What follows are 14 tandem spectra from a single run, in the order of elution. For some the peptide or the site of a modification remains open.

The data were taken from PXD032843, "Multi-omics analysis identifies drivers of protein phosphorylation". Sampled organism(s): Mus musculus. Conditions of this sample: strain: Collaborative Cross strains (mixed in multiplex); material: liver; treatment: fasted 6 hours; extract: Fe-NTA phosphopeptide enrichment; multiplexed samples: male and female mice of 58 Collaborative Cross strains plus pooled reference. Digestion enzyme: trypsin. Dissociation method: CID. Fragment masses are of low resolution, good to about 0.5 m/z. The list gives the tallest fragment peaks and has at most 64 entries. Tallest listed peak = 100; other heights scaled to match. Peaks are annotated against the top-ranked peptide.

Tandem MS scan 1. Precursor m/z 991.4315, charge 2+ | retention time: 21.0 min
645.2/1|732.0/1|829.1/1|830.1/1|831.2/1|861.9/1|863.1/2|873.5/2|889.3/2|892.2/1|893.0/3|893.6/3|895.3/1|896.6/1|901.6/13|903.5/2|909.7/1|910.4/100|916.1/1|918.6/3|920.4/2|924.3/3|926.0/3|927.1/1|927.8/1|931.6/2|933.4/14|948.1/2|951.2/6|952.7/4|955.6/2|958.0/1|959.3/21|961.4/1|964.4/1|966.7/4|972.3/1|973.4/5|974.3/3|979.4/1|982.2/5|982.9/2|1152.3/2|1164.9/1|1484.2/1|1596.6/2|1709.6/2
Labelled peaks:
1152.3	b8
645.2	y7-98
918.6	y10-98
1596.6	b14-98
Candidates: {"[TMT6plex]-EQMM[Oxidation]NSSVSSGS[Phospho]GSLR": "very low", "[TMT6plex]-EQMM[Oxidation]NSSVSSGSGS[Phospho]LR": "very low", "[TMT6plex]-EQM[Oxidation]MNSSVSSGSGS[Phospho]LR": "very low", "[TMT6plex]-EQMM[Oxidation]NSSVSS[Phospho]GSGSLR": "very low"}
The site of the modification is ambiguous.

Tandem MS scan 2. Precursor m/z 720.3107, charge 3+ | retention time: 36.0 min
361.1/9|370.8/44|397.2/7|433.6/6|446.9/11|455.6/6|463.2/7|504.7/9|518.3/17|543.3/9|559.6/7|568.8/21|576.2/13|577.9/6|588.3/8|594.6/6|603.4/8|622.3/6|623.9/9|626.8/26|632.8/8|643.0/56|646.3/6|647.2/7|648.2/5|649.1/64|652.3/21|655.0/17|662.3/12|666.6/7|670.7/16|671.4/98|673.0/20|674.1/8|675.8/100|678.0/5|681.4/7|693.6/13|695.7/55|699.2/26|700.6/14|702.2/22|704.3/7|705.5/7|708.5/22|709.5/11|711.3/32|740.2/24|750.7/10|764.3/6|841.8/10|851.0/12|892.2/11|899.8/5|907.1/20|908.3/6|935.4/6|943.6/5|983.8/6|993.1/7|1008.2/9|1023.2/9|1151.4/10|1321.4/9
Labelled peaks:
361.1	y2 +WR
643.0	y6
740.2	y7 +P
370.8	y7^2
907.1	y8 +S[Phospho]
1008.2	y9 +T
504.7	y9^2
568.8	y10^2 +Q
543.3	b5
1023.2	b9
1151.4	b10 +Q
576.2	b10^2
626.8	b11^2 +T
455.6	y9-98^2
559.6	y10-18^2
699.2	b7-98
463.2	b9-98^2
1321.4	b12-98
851.0	b17-98^2
943.6	b18-98^2
983.8	b18-18^2
632.8	y12-98^2 or y11^2
Candidates: {"[TMT6plex]-GGAAGSS[Phospho]PEQTS[Phospho]PPGGAWR": "medium", "[TMT6plex]-GGAAGS[Phospho]SPEQTS[Phospho]PPGGAWR": "very low"}
The site of the modification is ambiguous.

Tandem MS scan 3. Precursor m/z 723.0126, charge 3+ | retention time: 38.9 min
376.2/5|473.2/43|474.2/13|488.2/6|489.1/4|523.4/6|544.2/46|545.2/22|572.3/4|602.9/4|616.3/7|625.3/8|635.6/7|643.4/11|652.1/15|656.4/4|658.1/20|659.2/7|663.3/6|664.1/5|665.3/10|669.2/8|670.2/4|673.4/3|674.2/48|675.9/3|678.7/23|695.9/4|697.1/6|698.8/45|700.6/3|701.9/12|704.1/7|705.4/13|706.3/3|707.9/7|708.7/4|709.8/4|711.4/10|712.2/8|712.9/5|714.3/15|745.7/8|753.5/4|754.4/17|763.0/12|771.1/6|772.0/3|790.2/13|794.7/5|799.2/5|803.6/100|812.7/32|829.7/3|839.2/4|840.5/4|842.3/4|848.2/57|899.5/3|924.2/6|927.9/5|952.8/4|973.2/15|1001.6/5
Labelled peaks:
376.2	y1 +K[TMT6plex]
473.2	y2 +P
544.2	y3 +A
643.4	y4 +V
698.8	y11^2
488.2	b2 +[TMT6plex]-EE
812.7	b13^2
848.2	b14^2 +A
803.6	b13-18^2
474.2	y2 M+1
545.2	y3 M+1
Candidates: {"[TMT6plex]-EEPGESS[Phospho]PGDETVAPK[TMT6plex]": "medium", "[TMT6plex]-EEPGES[Phospho]SPGDETVAPK[TMT6plex]": "very low"}
The site of the modification is ambiguous.

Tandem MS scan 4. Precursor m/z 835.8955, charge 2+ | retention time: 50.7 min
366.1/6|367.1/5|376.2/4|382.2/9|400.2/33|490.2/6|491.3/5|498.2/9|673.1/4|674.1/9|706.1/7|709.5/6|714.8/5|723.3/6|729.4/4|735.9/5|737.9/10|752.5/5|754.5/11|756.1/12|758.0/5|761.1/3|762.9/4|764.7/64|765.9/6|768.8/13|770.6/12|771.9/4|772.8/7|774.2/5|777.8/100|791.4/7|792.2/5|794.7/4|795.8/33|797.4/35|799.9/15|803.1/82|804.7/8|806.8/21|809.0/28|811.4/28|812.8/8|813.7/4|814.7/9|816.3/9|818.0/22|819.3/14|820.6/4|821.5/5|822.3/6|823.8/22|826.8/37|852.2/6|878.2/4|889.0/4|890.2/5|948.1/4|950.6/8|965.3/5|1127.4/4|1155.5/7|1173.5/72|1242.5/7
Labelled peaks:
490.2	y4
819.3	y7 +LSE
1173.5	y10 +PQE
498.2	b2 +[TMT6plex]-TS[Phospho]
723.3	b4 +PQ
852.2	b5 +E
965.3	b6 +L
1155.5	y10-18
1242.5	y11-98
400.2	b2-98
754.5	b5-98
826.8	parent-18^2
Candidates: {"[TMT6plex]-TS[Phospho]PQELSEEVSR": "high"}
Mods: a TMT 6/10/11-plex tag on the N-terminus and phosphorylation on S2; Calculated monoisotopic mass: 1669.7763 Da; Precursor error: +0.1 ppm; Share of listed intensity explained: 23%

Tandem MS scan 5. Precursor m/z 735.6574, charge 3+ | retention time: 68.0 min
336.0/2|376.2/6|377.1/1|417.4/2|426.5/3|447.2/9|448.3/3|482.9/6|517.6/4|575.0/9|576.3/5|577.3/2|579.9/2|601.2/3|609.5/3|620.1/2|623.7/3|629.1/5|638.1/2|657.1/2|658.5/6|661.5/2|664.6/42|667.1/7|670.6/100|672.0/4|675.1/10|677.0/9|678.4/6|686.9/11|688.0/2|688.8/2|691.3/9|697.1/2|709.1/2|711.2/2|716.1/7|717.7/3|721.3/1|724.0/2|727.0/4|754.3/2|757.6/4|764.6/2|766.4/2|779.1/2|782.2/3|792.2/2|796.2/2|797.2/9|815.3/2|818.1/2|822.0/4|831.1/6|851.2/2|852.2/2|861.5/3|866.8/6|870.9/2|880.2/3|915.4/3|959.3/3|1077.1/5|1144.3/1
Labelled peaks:
376.2	y1 +K[TMT6plex]
447.2	y2 +A
576.3	y3 +E
959.3	y6 +S[Phospho]DT
601.2	b3 +[TMT6plex]-FSH
623.7	b8^2
861.5	y6-98
575.0	b8-98^2
658.5	b9-98^2
716.1	b10-98^2
766.4	b11-98^2
831.1	b12-98^2
448.3	y2 M+1
577.3	y3 M+1
Candidates: {"[TMT6plex]-FSHSYLS[Phospho]DS[Phospho]DTEAK[TMT6plex]": "medium", "[TMT6plex]-FSHS[Phospho]YLSDS[Phospho]DTEAK[TMT6plex]": "very low"}
The site of the modification is ambiguous.

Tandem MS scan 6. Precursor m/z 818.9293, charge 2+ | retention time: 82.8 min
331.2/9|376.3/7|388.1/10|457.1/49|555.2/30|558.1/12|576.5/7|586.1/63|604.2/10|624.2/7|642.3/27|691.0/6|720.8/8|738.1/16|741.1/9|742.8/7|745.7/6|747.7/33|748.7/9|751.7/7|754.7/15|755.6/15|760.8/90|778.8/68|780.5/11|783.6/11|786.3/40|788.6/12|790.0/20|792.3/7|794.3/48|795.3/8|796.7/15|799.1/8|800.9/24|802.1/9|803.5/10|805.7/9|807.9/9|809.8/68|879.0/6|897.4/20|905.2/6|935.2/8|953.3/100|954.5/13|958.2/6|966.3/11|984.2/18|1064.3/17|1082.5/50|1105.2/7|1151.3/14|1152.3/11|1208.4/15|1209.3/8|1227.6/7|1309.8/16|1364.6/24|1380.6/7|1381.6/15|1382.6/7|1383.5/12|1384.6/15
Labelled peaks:
642.3	y6
953.3	y9 +PTL
1082.5	y10 +E
331.2	b1 +[TMT6plex]-T
388.1	b2 +G
624.2	y6-18
576.5	y11-98^2
457.1	b3-98
586.1	b4-98
897.4	b7-98
1364.6	b12-98
555.2	b3 or y5
809.8	parent-18^2
954.5	y9 M+1
Candidates: {"[TMT6plex]-TGS[Phospho]EPTLSPALVR": "low", "[TMT6plex]-TGSEPT[Phospho]LSPALVR": "very low"}
The site of the modification is ambiguous.

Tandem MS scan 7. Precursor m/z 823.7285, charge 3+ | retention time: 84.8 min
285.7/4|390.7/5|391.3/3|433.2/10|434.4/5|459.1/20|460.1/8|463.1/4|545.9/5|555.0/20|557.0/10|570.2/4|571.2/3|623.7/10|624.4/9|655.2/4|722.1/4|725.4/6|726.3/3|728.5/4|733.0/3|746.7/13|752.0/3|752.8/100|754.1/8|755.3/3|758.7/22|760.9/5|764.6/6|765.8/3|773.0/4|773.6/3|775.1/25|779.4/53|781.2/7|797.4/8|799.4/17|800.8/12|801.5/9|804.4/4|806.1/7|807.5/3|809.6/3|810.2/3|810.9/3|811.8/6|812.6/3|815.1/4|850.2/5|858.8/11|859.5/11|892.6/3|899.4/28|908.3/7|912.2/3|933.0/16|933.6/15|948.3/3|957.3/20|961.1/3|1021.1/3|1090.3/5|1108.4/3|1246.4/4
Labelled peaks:
433.2	y2 +GK[TMT6plex]
570.2	y3 +H
555.0	y9^2
858.8	y15^2
957.3	y17^2 +PV
557.0	b2 +[TMT6plex]-C[Carbamidomethyl]S[Phospho]
733.0	y13-98^2
459.1	b2-98
655.2	b4-98
752.8	b13-98^2
801.5	y14-18^2 or b13^2
460.1	b2-98 M+1
Candidates: {"[TMT6plex]-C[Carbamidomethyl]S[Phospho]PVPGLSSS[Phospho]PSGSPLHGK[TMT6plex]": "medium", "[TMT6plex]-C[Carbamidomethyl]S[Phospho]PVPGLS[Phospho]SSPSGSPLHGK[TMT6plex]": "very low", "[TMT6plex]-C[Carbamidomethyl]S[Phospho]PVPGLSS[Phospho]SPSGSPLHGK[TMT6plex]": "very low"}
The site of the modification is ambiguous.

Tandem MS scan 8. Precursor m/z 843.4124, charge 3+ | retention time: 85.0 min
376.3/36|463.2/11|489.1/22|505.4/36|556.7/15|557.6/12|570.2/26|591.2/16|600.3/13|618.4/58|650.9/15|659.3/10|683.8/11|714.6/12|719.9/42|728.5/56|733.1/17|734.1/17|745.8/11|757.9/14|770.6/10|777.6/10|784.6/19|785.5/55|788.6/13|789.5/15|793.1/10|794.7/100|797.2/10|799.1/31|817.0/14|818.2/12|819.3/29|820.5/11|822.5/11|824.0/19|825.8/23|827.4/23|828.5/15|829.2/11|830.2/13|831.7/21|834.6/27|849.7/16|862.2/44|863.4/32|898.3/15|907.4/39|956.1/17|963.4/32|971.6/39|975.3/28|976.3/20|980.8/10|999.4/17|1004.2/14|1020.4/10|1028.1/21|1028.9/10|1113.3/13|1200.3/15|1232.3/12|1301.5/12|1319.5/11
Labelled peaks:
376.3	y1 +K[TMT6plex]
505.4	y2 +E
618.4	y3 +L
862.2	y5 +ED
975.3	y6 +I
556.7	y7^2 +H
827.4	y12^2
1020.4	y16^2
489.1	b3 +[TMT6plex]-GSD
659.3	b5 +AV
777.6	b13^2
898.3	b15^2 +IE
956.1	b16^2 +D
600.3	y3-18
971.6	y16-98^2
728.5	b13-98^2
907.4	b16-98^2
963.4	b17-98^2
1028.1	b18-98^2
733.1	y4 or y10^2
Candidates: {"[TMT6plex]-GSDAVSETSSVS[Phospho]HIEDLEK[TMT6plex]": "very low", "[TMT6plex]-GSDAVSETSS[Phospho]VSHIEDLEK[TMT6plex]": "very low", "[TMT6plex]-GSDAVSETS[Phospho]SVSHIEDLEK[TMT6plex]": "very low"}
The site of the modification is ambiguous.

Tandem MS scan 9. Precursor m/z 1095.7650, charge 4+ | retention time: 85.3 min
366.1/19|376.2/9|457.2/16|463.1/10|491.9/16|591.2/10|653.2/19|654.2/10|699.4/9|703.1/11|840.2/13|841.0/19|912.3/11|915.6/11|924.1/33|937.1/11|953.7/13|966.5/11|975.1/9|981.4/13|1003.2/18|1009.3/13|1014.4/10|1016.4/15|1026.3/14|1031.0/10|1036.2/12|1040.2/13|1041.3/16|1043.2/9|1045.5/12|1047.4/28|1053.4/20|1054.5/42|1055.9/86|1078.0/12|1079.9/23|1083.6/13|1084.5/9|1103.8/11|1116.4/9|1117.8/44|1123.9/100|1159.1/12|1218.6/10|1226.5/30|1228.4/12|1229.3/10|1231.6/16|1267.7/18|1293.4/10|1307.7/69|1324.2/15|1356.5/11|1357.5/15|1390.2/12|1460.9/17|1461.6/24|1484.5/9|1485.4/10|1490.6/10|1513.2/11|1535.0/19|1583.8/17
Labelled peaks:
376.2	y1 +K[TMT6plex]
491.9	y6^2
1083.6	y7 +T
699.4	y10^2 +SQV
1513.2	y27^2
457.2	b2 +[TMT6plex]-QV
912.3	b6
1218.6	y22-98^2
924.1	y14^2 or b16^2
1054.5	y17^2 or y18-98^2
1267.7	y22^2 or b24^2
1484.5	y26^2 or b13
1084.5	y7 M+1
Candidates: {"[TMT6plex]-QVPVMQGAGMQGASM[Oxidation]QGGSQPGGFS[Phospho]PGQSQVTPQDHEK[TMT6plex]": "low", "[TMT6plex]-QVPVMQGAGMQGASM[Oxidation]QGGS[Phospho]QPGGFSPGQSQVTPQDHEK[TMT6plex]": "very low", "[TMT6plex]-QVPVMQGAGM[Oxidation]QGASMQGGSQPGGFS[Phospho]PGQSQVTPQDHEK[TMT6plex]": "very low"}
The site of the modification is ambiguous.

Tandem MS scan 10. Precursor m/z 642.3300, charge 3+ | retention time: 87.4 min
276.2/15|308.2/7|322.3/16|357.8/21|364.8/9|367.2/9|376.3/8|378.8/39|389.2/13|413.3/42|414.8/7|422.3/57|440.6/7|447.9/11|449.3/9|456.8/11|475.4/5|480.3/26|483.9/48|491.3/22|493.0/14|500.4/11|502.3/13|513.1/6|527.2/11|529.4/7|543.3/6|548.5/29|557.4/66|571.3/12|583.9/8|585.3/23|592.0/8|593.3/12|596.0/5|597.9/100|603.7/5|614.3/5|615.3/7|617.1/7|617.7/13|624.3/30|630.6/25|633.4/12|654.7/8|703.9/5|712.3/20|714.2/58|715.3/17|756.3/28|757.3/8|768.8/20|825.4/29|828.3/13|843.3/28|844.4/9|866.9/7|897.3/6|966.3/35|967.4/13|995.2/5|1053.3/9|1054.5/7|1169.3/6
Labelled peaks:
276.2	y2 +TR
389.2	y3 +I
502.3	y4 +L
617.1	y5 +D
714.2	y6 +P
357.8	y6^2
828.3	y7 +N
414.8	y7^2
995.2	y8 +S[Phospho]
1169.3	y10 +SS
585.3	y10^2
367.2	b1 +[TMT6plex]-H
480.3	b2 +L
322.3	b3^2 +Y
756.3	b4 +I
378.8	b4^2
843.3	b5 +S
422.3	b5^2
654.7	b9^2
712.3	b10^2 +D
768.8	b11^2 +L
897.3	y8-98
449.3	y8-98^2
493.0	y9-98^2
500.4	b7-98^2
557.4	b8-98^2
866.9	b13-18^2
615.3	a3
825.4	b12^2 or b5-18
715.3	y6 M+1
757.3	b4 M+1
844.4	b5 M+1
Candidates: {"[TMT6plex]-HLYISSS[Phospho]NPDLITR": "low", "[TMT6plex]-HLYISS[Phospho]SNPDLITR": "very low", "[TMT6plex]-HLYIS[Phospho]SSNPDLITR": "very low"}
The site of the modification is ambiguous.

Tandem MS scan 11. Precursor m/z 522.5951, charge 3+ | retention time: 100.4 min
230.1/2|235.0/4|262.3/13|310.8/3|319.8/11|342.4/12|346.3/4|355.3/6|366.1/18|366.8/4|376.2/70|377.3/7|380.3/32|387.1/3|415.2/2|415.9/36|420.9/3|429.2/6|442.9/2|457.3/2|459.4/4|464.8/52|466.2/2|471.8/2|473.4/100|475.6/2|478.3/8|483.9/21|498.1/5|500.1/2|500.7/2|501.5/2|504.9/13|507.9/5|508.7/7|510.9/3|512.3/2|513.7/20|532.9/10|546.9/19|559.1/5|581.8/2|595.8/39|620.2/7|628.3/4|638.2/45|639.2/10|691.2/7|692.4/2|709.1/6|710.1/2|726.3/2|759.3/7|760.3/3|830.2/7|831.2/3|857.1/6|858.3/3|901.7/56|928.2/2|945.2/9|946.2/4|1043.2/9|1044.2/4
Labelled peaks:
376.2	y1 +K[TMT6plex]
262.3	y2^2 +F
638.2	y3 +D
319.8	y3^2
559.1	b3 +[TMT6plex]-TDI
726.3	b4 +S[Phospho]
928.2	b6 +MA
464.8	b6^2
1043.2	b7 +D
595.8	b8^2 +F
628.3	b4-98
759.3	b5-98
380.3	b5-98^2
415.9	b6-98^2
473.4	b7-98^2
546.9	b8-98^2
513.7	b7-18^2 or b7-17^2
377.3	y1 M+1
639.2	y3 M+1
760.3	b5-98 M+1
1044.2	b7 M+1
Candidates: {"[TMT6plex]-TDIS[Phospho]MADFK[TMT6plex]": "medium", "[TMT6plex]-T[Phospho]DISMADFK[TMT6plex]": "very low"}
The site of the modification is ambiguous.

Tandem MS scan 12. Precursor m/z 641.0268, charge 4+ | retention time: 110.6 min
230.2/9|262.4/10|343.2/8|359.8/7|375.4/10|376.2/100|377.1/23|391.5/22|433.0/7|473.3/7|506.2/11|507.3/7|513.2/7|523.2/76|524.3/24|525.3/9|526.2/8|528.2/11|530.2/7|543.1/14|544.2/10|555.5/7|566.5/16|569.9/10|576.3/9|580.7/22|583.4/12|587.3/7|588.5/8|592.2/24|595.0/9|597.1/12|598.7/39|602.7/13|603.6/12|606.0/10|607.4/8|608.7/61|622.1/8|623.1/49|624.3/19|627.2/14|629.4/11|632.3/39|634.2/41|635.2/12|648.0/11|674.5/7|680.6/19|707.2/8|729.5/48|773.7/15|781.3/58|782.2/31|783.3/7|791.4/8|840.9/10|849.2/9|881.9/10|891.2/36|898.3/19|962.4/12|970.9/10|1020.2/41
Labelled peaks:
376.2	y1 +K[TMT6plex]
523.2	y2 +F
891.2	y12^2
343.2	b1 +[TMT6plex]-I
634.2	b3 +YQ
781.3	b4 +F
898.3	b12^2
962.4	b13^2 +E
1020.2	b14^2 +D
791.4	b11-98^2
970.9	b14-98^2
377.1	y1 M+1
524.3	y2 M+1
635.2	b3 M+1
782.2	b4 M+1
Candidates: {"[TMT6plex]-IYQFPDC[Carbamidomethyl]DS[Phospho]DEDEDFK[TMT6plex]": "fairly high"}
Mods: a TMT 6/10/11-plex tag on the N-terminus, carbamidomethylation on C7, phosphorylation on S9 and a TMT 6/10/11-plex tag on K16; Calculated monoisotopic mass: 2560.0759 Da; Precursor error: +0.9 ppm; Share of listed intensity explained: 41%

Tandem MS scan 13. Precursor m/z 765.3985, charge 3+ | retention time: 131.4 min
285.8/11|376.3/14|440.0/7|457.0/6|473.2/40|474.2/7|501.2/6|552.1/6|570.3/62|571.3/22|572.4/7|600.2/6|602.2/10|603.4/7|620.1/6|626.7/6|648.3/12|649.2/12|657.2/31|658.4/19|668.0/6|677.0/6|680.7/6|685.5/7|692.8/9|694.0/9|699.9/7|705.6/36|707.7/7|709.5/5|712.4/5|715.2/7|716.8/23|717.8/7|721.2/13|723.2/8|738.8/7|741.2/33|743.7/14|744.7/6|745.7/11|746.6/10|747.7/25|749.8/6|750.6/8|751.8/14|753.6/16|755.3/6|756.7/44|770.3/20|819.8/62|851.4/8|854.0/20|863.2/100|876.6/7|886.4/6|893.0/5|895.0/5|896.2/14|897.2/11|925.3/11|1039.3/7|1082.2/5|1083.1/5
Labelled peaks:
376.3	y1 +K[TMT6plex]
473.2	y2 +P
570.3	y3 +P
285.8	y3^2
657.2	y4 +S
685.5	y10^2
925.3	b6
649.2	b9^2 +IEE
705.6	b10^2 +I
819.8	b12^2 +EV
863.2	b13^2 +S
457.0	b3-98
721.2	b11-98^2
854.0	b13-18^2
770.3	b12-98^2 or b11^2
474.2	y2 M+1
571.3	y3 M+1
Candidates: {"[TMT6plex]-TGS[Phospho]PLC[Carbamidomethyl]IEEIEVSPPK[TMT6plex]": "medium", "[TMT6plex]-T[Phospho]GSPLC[Carbamidomethyl]IEEIEVSPPK[TMT6plex]": "very low"}
The site of the modification is ambiguous.

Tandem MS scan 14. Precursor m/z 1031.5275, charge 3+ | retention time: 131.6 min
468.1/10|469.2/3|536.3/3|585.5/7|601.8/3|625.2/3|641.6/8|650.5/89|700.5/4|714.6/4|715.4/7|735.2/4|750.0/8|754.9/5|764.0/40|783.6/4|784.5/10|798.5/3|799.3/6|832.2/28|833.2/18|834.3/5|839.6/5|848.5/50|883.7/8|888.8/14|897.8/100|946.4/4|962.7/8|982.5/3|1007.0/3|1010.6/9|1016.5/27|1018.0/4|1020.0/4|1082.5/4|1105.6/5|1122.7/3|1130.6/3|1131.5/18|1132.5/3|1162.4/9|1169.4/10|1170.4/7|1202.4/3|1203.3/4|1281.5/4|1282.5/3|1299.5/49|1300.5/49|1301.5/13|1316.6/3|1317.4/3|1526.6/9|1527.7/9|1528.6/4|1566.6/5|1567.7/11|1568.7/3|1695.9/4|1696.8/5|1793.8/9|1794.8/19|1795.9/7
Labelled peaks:
832.2	y5
1105.6	y8 +GTD
1202.4	y9 +P
601.8	y9^2
1299.5	y10 +P
650.5	y10^2
1566.6	y13 +PAV
962.7	y16^2 +FPI
1020.0	y17^2 +D
883.7	y22^3
1169.4	b8
1316.6	b9 +F
1526.6	b11 +PI
764.0	b11^2
1793.8	b14 +PAV
897.8	b14^2
1131.5	b19^2
1281.5	y10-18
468.1	b6-18^2
536.3	b8-98^2
799.3	b13-98^2
1695.9	b14-98
848.5	b14-98^2
1082.5	b19-98^2
1130.6	b20-98^2
833.2	y5 M+1
1300.5	y10 M+1
1317.4	b9 M+1
1527.7	b11 M+1
Candidates: {"[TMT6plex]-LTRES[Phospho]GTDFPIPAVPPGTDPETEK[TMT6plex]": "low", "[TMT6plex]-LT[Phospho]RESGTDFPIPAVPPGTDPETEK[TMT6plex]": "very low", "[TMT6plex]-LTRESGT[Phospho]DFPIPAVPPGTDPETEK[TMT6plex]": "very low"}
The site of the modification is ambiguous.